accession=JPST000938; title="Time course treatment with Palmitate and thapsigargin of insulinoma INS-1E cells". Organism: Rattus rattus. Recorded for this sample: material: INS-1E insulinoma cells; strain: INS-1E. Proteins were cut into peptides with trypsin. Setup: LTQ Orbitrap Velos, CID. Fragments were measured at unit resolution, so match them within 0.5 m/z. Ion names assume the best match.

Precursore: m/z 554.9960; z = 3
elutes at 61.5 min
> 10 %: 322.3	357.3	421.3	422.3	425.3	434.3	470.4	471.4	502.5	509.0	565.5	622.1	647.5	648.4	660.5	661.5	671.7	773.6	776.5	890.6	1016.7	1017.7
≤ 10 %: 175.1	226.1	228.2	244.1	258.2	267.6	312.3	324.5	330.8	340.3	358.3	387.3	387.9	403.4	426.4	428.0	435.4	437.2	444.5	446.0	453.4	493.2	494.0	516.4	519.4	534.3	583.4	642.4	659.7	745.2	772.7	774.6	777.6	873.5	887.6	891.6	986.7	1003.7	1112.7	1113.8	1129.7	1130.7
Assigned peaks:
* 175.1 = y1
* 322.3 = y2
* 421.3 = y3
* 534.3 = y4
* 647.5 = y5
* 324.5 = y5++
* 776.5 = y6
* 890.6 = y7
* 446.0 = y7++
* 1003.7 = y8
* 502.5 = y8++
* 434.3 = b1
* 660.5 = b3
* 773.6 = b4
* 887.6 = b5
* 444.5 = b5++
* 1016.7 = b6
* 509.0 = b6++
* 1129.7 = b7
* 565.5 = b7++
* 622.1 = b8++
* 671.7 = b9++
* 745.2 = b10++
* 516.4 = y4-H2O
* 873.5 = y7-NH3
* 642.4 = b3-H2O
* 519.4 = a2
* 422.3 = y3 isotope
* 648.4 = y5 isotope
* 661.5 = b3 isotope
* 774.6 = b4 isotope
* 777.6 = y6 isotope
* 891.6 = y7 isotope
* 1017.7 = b6 isotope
* 1130.7 = b7 isotope
Putative peptide: [iTRAQ8plex]-ELIINEILVM[Oxidation]R (near certain)
Modified residues: an iTRAQ 8-plex tag on the N-terminus and oxidation on M10
Elemental formula: C67[13C]7H131N18[15N]O21S
Precursor error: -1.9 ppm
Explained intensity: 75%
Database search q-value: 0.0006
Measured neutral mass: 1661.966 Da